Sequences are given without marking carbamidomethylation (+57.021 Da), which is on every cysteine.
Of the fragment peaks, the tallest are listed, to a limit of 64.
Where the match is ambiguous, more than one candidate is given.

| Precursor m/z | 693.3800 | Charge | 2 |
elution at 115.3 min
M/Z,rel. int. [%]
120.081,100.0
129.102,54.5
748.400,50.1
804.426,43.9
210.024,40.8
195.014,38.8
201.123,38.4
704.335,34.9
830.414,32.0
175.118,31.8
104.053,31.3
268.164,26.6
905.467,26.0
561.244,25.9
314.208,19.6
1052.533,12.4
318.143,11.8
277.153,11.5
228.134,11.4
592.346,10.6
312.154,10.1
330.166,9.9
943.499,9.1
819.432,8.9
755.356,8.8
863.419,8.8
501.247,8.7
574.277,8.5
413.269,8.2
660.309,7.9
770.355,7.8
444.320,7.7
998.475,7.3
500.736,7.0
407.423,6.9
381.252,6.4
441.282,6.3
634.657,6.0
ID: ISEILGLVPCER - 99%
Modifications: only the fixed ones
Molecular formula: C60H104N16O19S
Calculated mass: 1384.7384 Da
Intensity explained: 21%
Bond coverage: 7 of 11
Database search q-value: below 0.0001
From protein: Probable coatomer subunit gamma (copg-1, Q22498)
Residues: 797-808
Fragment matches: {"175.118": "y1", "201.123": "b2", "312.154": "b3-H2O", "330.166": "b3", "561.244": "y4", "660.309": "y5", "830.414": "y7", "943.499": "y8"}
Likely also present: TSFFTPDGAVFAK/2 at m/z 694.35, with y6 592.346, y8 804.426, y9 905.467, y10 1052.533

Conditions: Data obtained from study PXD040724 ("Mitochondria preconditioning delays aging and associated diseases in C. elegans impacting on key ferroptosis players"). The sample derives from Caenorhabditis elegans. Experimental condition: material: whole worms; extract: tryptic digest of worm lysate. Enzymatic digestion was performed using trypsin. Instrument = Q Exactive.